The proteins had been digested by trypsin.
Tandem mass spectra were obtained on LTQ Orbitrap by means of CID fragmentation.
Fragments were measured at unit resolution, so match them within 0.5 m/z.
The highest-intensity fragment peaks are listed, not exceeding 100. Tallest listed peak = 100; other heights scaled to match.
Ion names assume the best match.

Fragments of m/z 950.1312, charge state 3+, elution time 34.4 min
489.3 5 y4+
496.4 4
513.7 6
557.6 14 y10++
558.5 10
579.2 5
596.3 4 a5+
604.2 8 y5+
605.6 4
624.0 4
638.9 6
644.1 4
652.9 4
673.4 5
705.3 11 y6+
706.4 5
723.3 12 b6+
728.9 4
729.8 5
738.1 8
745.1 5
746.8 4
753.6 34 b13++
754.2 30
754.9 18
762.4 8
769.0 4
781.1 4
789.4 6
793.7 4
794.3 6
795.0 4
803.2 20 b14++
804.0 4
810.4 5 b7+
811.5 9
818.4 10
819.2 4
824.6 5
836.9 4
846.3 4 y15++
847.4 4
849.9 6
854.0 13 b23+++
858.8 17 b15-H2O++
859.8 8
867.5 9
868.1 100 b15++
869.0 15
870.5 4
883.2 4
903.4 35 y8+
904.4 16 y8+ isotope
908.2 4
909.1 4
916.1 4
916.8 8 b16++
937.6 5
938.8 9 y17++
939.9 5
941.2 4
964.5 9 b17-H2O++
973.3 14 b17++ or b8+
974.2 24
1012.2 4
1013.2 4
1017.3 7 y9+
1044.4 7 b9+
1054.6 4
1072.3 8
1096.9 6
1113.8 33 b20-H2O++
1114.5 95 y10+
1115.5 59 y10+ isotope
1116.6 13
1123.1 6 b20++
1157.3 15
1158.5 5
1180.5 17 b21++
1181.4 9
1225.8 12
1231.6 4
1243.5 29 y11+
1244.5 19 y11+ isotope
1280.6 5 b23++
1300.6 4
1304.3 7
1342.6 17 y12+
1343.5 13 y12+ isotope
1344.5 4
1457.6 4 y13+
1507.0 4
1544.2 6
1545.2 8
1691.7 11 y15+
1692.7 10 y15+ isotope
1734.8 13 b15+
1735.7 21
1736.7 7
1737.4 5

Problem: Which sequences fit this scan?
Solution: [-17.0265]-QRNNKVSYAIFSDVEPNPTTDTVNR 99%